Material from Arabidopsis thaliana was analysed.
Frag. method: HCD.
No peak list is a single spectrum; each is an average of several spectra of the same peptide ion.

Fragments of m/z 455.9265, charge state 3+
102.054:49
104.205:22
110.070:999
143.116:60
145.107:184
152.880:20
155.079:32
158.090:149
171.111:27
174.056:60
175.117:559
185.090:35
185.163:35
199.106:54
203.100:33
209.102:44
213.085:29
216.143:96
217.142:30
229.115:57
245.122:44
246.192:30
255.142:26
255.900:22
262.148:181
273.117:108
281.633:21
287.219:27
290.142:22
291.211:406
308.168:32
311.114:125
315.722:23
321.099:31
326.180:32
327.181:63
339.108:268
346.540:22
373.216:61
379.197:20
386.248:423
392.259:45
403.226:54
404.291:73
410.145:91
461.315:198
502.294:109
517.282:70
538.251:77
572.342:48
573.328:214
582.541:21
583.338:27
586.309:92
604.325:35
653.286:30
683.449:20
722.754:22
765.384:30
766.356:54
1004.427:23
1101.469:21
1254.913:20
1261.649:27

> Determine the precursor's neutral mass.
1364.758 Da; that is (m/z − 1.00728) times 3.

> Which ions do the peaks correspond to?
291.211,y1
404.291,y2
461.315,y3
216.143,b1
386.248,b3
517.282,b4
604.325,b5
572.342,y4-H2O
573.328,y4-NH3
373.216,y6-NH3^2
586.309,b5-H2O
287.219,a2
102.054,imm E
145.107,tag ion
217.142,b1 isotope

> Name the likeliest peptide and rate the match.
(itraq4)-AVAMSATEGLK(itraq4) (confidence 99%)

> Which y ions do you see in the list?
y1, y2 and y3.